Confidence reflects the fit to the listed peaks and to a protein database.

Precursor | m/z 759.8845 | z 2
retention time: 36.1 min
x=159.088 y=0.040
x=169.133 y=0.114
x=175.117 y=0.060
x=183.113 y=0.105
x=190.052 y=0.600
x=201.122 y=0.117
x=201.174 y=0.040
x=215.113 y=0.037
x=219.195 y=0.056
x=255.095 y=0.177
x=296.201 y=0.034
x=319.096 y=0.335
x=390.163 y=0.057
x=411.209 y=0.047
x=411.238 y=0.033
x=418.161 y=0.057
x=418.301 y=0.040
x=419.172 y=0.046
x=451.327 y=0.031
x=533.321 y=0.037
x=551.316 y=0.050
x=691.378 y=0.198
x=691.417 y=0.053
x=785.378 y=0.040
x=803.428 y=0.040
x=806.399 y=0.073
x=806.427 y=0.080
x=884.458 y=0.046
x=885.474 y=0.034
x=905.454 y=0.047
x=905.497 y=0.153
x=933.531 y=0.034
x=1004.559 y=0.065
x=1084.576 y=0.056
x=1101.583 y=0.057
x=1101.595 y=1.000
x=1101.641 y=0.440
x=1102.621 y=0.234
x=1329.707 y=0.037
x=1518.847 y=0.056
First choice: [+42.0106]-M[+15.9949]EVPVVDFQQLR (prob. 99%)
Modified residues: acetylation on the N-terminus and oxidation on M1 | Calculated mass: 1517.7548 Da | Precursor mass error: -0.2 ppm | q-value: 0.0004 | Neutral mass: 1517.754 Da
Annotation: 1101.595 [y9]; 190.052 [b1]; 319.096 [b2]; 691.378 [y5]; 255.095 [b2-CH4SO]; 905.497 [y7]; 806.427 [y6]; 1004.559 [y8]; 175.117 [y1]; 418.161 [b3]; 390.163 [a3]; 1084.576 [y9-NH3]; 551.316 [y9 2+]; 1329.707 [y11]

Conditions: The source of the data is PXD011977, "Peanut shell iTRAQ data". Sample origin: Arachis hypogaea. Experimental condition: run type: fraction series; material: shell; extract: high-pH reversed-phase peptide fraction; itraq channels: mixed treatment conditions. Digest: trypsin. Which instrument? TripleTOF 5600.